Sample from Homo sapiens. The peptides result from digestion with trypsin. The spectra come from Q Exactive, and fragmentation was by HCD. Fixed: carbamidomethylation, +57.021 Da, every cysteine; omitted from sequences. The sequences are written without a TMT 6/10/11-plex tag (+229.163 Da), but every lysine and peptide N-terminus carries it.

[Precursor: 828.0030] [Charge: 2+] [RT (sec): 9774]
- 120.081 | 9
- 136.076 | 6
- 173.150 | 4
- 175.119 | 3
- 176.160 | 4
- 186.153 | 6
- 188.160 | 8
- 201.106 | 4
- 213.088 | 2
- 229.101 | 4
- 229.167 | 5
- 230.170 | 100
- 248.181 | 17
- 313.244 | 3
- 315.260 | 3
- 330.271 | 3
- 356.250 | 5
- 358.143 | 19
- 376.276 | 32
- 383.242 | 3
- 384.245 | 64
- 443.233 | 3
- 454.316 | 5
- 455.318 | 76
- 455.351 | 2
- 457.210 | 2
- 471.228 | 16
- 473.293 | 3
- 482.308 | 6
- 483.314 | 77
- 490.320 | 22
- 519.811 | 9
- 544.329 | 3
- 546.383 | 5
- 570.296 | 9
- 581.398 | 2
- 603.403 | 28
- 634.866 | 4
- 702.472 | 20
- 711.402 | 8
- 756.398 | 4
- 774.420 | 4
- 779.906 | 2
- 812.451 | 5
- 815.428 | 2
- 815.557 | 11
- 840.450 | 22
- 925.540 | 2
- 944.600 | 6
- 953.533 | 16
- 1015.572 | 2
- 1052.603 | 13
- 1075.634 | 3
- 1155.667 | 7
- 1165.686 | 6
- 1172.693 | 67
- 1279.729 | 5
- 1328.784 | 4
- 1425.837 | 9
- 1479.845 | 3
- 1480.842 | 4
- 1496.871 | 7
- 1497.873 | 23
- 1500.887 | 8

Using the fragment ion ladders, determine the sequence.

For precursor m/z 828.0030 and charge 2+: neutral mass 1653.991 Da.

Reading the y ions from the C-terminus, with water plus a proton (19.018) as the start:
y1 376.276: +357.258 = K(+229.16)
y2 490.320: +114.044 = N
y3 603.403: +113.083 = L/I
y4 702.472: +99.069 = V
y5 815.557: +113.085 = L/I
y6 944.600: +129.043 = E
y7 1075.634: +131.034 = M
y8 1172.693: +97.059 = P
y ion 1328.784: +156.091 = a gap that could be R, or G + V
Last y ion to MH+: 326.21 = P with the terminal +229.16

b ladder, starting at 1.007 for a proton, read from the N-terminus:
b2 384.245: +383.238 = a gap that could be G + P, after taking off the terminal +229.16
b3 483.314: +99.069 = V
b5 711.402: +228.088 = a gap that could be M + P, or N + N
b6 840.450: +129.048 = E
b7 953.533: +113.083 = L/I
b8 1052.603: +99.070 = V
b9 1165.686: +113.083 = L/I
b10 1279.729: +114.043 = N
Difference between MH+ less water and the last b ion: 357.26 = K(+229.16)

b 384.245 plus y 1328.784 differs from the neutral mass plus two protons by 57.02 = G

The match is the peptide PGVPMEIVLNK. Its calculated mass is 1653.989 Da. Telling L from I takes more than these masses.

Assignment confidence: 99%
Assignments:
int PM-CO: 201.106
int PM: 229.101
tag ion: 230.170
a2+: 356.250
int PME: 358.143
y1+: 376.276
b2+: 384.245
a3+: 455.318
int VPME: 457.210
int PMEI: 471.228
y2-NH3+: 473.293
b3+: 483.314
y2+: 490.320
int PMEIV: 570.296
y3+: 603.403
y4+: 702.472
b5+: 711.402
a6+: 812.451
y5+: 815.557
b6+: 840.450
a7+: 925.540
y6+: 944.600
b7+: 953.533
b8+: 1052.603
y7+: 1075.634
y8-NH3+: 1155.667
b9+: 1165.686
y8+: 1172.693
b10+: 1279.729
y10+: 1328.784